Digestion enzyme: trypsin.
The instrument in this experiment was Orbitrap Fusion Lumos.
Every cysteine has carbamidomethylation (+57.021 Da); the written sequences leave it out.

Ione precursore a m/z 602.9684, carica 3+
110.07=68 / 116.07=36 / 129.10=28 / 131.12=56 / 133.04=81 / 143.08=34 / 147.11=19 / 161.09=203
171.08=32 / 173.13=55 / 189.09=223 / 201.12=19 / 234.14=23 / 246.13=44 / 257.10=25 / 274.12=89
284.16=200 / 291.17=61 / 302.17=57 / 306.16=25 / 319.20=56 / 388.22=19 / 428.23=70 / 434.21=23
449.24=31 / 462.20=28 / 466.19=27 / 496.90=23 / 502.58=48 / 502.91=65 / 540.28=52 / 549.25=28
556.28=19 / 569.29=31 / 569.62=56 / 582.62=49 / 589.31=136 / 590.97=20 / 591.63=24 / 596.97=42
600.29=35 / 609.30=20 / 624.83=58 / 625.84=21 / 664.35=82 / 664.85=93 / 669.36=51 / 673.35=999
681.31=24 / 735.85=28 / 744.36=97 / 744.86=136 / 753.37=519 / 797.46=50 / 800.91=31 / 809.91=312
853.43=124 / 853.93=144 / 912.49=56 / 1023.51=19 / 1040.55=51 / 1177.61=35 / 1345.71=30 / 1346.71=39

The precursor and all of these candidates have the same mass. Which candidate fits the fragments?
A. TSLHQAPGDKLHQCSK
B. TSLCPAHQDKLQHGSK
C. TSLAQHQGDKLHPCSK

It's B: TSLCPAHQDKLQHGSK.

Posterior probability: 99%
Annotated peaks: 147.11 is y1 | 234.14 is y2 | 291.17 is y3 | 428.23 is y4 | 556.28 is y5 | 669.36 is y6 | 797.46 is y7 | 912.49 is y8 | 1040.55 is y9 | 1177.61 is y10 | 589.31 is y10^2 | 624.83 is y11^2 | 1345.71 is y12 | 673.35 is y12^2 | 753.37 is y13^2 | 502.58 is y13^3 | 809.91 is y14^2 | 540.28 is y14^3 | 853.43 is y15^2 | 569.29 is y15^3 | 189.09 is b2 | 302.17 is b3 | 462.20 is b4 | 129.10 is y1-18 | 1023.51 is y9-17 | 664.35 is y12-18^2 | 664.85 is y12-17^2 | 744.36 is y13-18^2 | 744.86 is y13-17^2 | 800.91 is y14-18^2 | 171.08 is b2-18 | 284.16 is b3-18 | 161.09 is a2 | 434.21 is a4 | 596.97 is prec-18^3 | 173.13 is int SL-28 | 201.12 is int SL | 246.13 is int LC-28 | 274.12 is int LC | 306.16 is int PAH | 466.19 is int CPAH | 110.07 is immonium H | 133.04 is immonium C(cam) | 502.91 is y13^3 iso1 | 569.62 is y15^3 iso1 | 853.93 is y15^2 iso1 | 1346.71 is y12 iso1